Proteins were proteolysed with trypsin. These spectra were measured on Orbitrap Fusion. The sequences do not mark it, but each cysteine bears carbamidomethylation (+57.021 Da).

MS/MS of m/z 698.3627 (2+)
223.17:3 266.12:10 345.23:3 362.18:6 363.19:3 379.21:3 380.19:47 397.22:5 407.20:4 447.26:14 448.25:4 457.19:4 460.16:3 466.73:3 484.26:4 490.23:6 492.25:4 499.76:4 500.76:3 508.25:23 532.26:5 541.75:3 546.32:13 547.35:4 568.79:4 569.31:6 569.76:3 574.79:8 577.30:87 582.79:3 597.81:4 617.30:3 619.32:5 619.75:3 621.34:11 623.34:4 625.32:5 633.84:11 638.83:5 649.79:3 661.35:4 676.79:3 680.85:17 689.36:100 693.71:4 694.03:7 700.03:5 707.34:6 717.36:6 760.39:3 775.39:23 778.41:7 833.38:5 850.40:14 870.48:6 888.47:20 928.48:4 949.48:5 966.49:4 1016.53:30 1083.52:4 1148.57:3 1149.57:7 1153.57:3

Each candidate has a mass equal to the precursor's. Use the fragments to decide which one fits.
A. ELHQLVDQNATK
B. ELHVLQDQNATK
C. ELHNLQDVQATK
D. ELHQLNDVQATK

Best fit: D

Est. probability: 99%
Peak annotations:
m/z 447.26: y(4)
m/z 546.32: y(5)
m/z 661.35: y(6)
m/z 775.39: y(7)
m/z 888.47: y(8)
m/z 1016.53: y(9)
m/z 577.30: y(10) 2+
m/z 633.84: y(11) 2+
m/z 380.19: b(3)
m/z 508.25: b(4)
m/z 621.34: b(5)
m/z 850.40: b(7)
m/z 949.48: b(8)
m/z 1148.57: b(10)
m/z 574.79: b(10) 2+
m/z 625.32: b(11) 2+
m/z 870.48: y(8)-H2O
m/z 499.76: y(9)-H2O 2+
m/z 568.79: y(10)-NH3 2+
m/z 362.18: b(3)-H2O
m/z 490.23: b(4)-H2O
m/z 717.36: b(6)-H2O
m/z 833.38: b(7)-NH3
m/z 466.73: b(8)-NH3 2+
m/z 689.36: precursor-H2O 2+
m/z 266.12: int. HQ
m/z 379.21: int. LHQ